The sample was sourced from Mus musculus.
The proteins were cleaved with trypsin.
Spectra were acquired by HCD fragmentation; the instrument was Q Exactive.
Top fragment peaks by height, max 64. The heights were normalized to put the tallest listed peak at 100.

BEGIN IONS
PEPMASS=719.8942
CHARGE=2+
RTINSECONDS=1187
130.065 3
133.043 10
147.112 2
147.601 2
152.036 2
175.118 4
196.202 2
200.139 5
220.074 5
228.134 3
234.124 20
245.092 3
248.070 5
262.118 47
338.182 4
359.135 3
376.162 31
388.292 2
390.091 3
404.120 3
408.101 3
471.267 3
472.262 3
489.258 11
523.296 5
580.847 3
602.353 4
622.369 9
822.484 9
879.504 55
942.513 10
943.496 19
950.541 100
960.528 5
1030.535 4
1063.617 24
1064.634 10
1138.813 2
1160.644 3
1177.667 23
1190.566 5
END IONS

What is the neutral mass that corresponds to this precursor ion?
(m/z − 1.00728) × 2 = 1437.774 Da.

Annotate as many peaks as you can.
* 950.541 = y8
* 879.504 = y7
* 262.118 = b2
* 376.162 = b3
* 1063.617 = y9
* 1177.667 = y10
* 234.124 = a2
* 822.484 = y6
* 622.369 = y4
* 200.139 = int. NI-CO
* 523.296 = y3
* 175.118 = y1
* 338.182 = y2
* 1160.644 = y10-NH3
* 359.135 = b3-NH3
* 228.134 = int. NI
* 245.092 = b2-NH3

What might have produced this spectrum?
NFNIAGTVVK[Carbamidomethyl]YR [90%]